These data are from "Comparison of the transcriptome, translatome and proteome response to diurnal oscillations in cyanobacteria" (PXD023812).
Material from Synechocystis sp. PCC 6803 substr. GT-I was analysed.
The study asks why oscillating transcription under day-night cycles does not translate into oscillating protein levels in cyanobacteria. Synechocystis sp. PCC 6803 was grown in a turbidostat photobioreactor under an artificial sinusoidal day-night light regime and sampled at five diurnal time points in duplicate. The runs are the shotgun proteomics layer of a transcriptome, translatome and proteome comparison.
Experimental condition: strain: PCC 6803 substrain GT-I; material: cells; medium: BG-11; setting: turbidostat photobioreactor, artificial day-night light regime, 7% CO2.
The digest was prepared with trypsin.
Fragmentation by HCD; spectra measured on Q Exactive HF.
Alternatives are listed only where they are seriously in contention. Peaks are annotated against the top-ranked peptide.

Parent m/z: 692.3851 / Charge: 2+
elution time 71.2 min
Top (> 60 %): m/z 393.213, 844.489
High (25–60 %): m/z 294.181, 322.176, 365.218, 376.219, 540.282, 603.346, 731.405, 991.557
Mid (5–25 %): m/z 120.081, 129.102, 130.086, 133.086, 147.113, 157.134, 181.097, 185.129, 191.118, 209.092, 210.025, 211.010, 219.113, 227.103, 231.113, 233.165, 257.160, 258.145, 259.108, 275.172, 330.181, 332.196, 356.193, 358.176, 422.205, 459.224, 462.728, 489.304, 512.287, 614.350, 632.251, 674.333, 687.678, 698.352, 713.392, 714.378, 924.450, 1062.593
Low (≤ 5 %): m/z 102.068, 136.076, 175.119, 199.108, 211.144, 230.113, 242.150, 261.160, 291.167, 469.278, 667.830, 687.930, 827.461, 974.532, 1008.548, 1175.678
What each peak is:
  147.113 y1+ +K
  275.172 y2+ +Q
  376.219 y3+ +T
  489.304 y4+ +L
  603.346 y5+ +N
  731.405 y6+ +Q
  844.489 y7+ +L
  991.557 y8+ +F
  1062.593 y9+ +A
  1175.678 y10+ +I
  209.092 b2+ +[-17.0265]-QP
  322.176 b3+ +I
  393.213 b4+ +A
  540.282 b5+ +F
  1008.548 b9+
  129.102 y1-H2O+
  130.086 y1-NH3+
  257.160 y2-H2O+
  258.145 y2-NH3+
  713.392 y6-H2O+
  714.378 y6-NH3+
  827.461 y7-NH3+
  974.532 y8-NH3+
  181.097 a2+
  294.181 a3+
  365.218 a4+
  512.287 a5+
  157.134 int IA-CO
  185.129 int IA
  191.118 int AF-CO
  211.144 int PI
  219.113 int AF
  230.113 int TQ
  233.165 int FL-CO
  242.150 int LQ
  261.160 int FL
  332.196 int IAF
  356.193 int LQN
  469.278 int LQNL
  120.081 imm(F)
Ranking:
  [-17.0265]-QPIAFLQNLTQK (99%)
Formula: C64H102N16O18; Precursor error: -0.1 ppm; Intensity explained: 81%; Backbone bonds with an ion: 10 of 11; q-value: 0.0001; Protein match: Sll1233 protein (sll1233, P74011); Taxon: Synechocystis sp.; Precursor neutral mass: 1382.756 Da